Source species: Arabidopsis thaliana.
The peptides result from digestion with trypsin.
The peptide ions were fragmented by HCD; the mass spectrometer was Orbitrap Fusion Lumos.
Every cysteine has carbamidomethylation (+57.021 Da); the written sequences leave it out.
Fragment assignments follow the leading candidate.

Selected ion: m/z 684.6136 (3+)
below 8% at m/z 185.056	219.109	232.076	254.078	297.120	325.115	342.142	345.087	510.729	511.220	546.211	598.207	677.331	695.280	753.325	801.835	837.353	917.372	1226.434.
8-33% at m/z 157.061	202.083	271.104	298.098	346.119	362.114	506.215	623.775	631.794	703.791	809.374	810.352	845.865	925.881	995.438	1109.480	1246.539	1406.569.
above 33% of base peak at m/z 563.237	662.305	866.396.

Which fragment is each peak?
| m/z | ion |
|---|---|
| 506.215 | y_4 |
| 563.237 | y_5 +G |
| 662.305 | y_6 +V |
| 809.374 | y_7 +F |
| 866.396 | y_8 +G |
| 995.438 | y_9 +E |
| 1109.480 | y_10 +N |
| 1246.539 | y_11 +H |
| 623.775 | y_11²⁺ |
| 1406.569 | y_12 +C |
| 703.791 | y_12²⁺ |
| 753.325 | y_13²⁺ +V |
| 810.352 | y_14²⁺ +N |
| 845.865 | y_15²⁺ +A |
| 925.881 | y_16²⁺ +C |
| 202.083 | b_2 +SN |
| 362.114 | b_3 +C |
| 546.211 | y_5-NH3 |
| 695.280 | y_12-NH3²⁺ |
| 801.835 | y_14-NH3²⁺ |
| 837.353 | y_15-NH3²⁺ |
| 917.372 | y_16-NH3²⁺ |
| 185.056 | b_2-NH3 |
| 345.087 | b_3-NH3 |
| 1226.434 | b_11-NH3 |
| 232.076 | int(CA) |
| 298.098 | int(CH) |
| 346.119 | int(NCA) |

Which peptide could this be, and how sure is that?
SNCANVCHNEGFVGGNCR
P(correct): 0.99
Alternative assignments: -

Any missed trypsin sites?
Missed sites: 0.

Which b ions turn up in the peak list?
b2 and b3.

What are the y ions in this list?
y4, y5, y6, y7, y8, y9, y10, y11, y12, y13, y14, y15 and y16.